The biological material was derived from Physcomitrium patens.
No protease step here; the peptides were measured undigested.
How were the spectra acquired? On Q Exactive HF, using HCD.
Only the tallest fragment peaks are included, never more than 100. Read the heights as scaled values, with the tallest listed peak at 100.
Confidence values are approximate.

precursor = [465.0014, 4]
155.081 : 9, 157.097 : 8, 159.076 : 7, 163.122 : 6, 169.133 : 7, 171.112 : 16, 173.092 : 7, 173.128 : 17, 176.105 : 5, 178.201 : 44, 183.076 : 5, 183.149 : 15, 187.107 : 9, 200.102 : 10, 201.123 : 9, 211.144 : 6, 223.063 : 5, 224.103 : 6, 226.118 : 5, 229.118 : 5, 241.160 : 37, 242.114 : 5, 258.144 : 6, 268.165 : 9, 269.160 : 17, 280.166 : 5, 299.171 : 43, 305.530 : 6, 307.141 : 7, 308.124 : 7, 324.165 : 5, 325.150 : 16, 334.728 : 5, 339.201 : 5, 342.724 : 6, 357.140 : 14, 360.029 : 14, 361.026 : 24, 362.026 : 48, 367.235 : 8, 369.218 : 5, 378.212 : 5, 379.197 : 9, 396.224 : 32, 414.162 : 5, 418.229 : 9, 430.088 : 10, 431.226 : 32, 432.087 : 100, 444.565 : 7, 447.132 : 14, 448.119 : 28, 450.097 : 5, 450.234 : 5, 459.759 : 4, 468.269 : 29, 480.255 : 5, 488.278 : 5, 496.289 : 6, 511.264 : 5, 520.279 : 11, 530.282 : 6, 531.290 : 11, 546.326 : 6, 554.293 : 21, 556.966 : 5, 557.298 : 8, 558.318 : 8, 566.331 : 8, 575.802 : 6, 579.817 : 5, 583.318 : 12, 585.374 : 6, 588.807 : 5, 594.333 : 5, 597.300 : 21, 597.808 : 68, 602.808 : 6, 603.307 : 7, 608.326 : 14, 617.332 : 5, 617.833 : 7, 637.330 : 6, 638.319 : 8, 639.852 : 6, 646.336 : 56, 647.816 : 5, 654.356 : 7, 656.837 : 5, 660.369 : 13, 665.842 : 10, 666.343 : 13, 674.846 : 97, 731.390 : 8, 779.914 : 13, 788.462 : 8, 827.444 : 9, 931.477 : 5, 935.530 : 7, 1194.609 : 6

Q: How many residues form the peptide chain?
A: Number of residues: 18.

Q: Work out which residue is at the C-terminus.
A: Residue: aspartate (D).

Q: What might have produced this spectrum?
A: VAQPLGPSGDFKNKKGVD
Confidence in the match: confident, 99%

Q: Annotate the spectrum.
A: 418.229 is y4 | 546.326 is y5 | 660.369 is y6 | 788.462 is y7 | 935.530 is y8 | 468.269 is y8 2+ | 554.293 is y10 2+ | 1194.609 is y11 | 597.808 is y11 2+ | 646.336 is y12 2+ | 431.226 is y12 3+ | 674.846 is y13 2+ | 450.234 is y13 3+ | 731.390 is y14 2+ | 779.914 is y15 2+ | 520.279 is y15 3+ | 171.112 is b2 | 299.171 is b3 | 396.224 is b4 | 566.331 is b6 | 459.759 is y8-NH3 2+ | 588.807 is y11-H2O 2+ | 637.330 is y12-H2O 2+ | 665.842 is y13-H2O 2+ | 378.212 is b4-H2O | 379.197 is b4-NH3 | 155.081 is internal GP | 157.097 is internal GV | 183.149 is internal PL-CO | 200.102 is internal AQ | 211.144 is internal PL | 224.103 is internal GPS-H2O | 226.118 is internal QP | 242.114 is internal GPS | 268.165 is internal PLG | 339.201 is internal QPL | 357.140 is internal PSGD | 666.343 is y13-H2O 2+ iso1

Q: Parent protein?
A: Photosystem II 10 kDa polypeptide, chloroplastic (LOC112293479, A0A7I4B428), residues 86 to 103.

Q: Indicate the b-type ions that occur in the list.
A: b2, b3, b4 and b6.

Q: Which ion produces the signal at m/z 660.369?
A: The ion y6 gives the peak at m/z 660.369; it corresponds to the last 6 residues (NKKGVD), charge 1+.

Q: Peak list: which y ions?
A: y4, y5, y6, y7, y8, y10, y11, y12, y13, y14 and y15.